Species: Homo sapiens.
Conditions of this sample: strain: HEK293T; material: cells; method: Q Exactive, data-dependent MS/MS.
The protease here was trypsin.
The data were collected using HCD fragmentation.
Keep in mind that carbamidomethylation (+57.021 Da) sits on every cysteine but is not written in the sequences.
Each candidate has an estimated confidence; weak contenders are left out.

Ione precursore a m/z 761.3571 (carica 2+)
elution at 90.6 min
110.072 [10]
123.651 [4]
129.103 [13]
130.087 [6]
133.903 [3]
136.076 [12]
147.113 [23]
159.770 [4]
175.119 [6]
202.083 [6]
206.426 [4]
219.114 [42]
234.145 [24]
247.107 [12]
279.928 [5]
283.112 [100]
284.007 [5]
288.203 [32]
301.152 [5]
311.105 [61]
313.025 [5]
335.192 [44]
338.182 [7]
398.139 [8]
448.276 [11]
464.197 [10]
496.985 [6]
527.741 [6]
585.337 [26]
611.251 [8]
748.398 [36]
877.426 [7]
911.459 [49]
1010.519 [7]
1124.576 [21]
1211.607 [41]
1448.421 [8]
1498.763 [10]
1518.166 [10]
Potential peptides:
- M[+15.9949]YSNVYYHITSK, very high
Molecular formula: C69H100N16O21S
Theoretical neutral mass: 1520.6970 Da
Mass error: +1.8 ppm
Matched intensity: 74%
Bonds covered: 9 of 11
Protein's organism: Homo sapiens
Order taken from the database: M1-Y2, N4-V5
What each peak is: 110.072 Imm-H, 129.103 y1-H2O, 130.087 y1-NH3, 136.076 Imm-Y, 147.113 y1, 202.083 int(SN), 234.145 y2, 247.107 b2-CH4SO, 283.112 a2, 301.152 int(SNV), 311.105 b2, 335.192 y3, 398.139 b3, 448.276 y4, 585.337 y5, 611.251 b5, 748.398 y6, 911.459 y7, 1124.576 y9, 1211.607 y10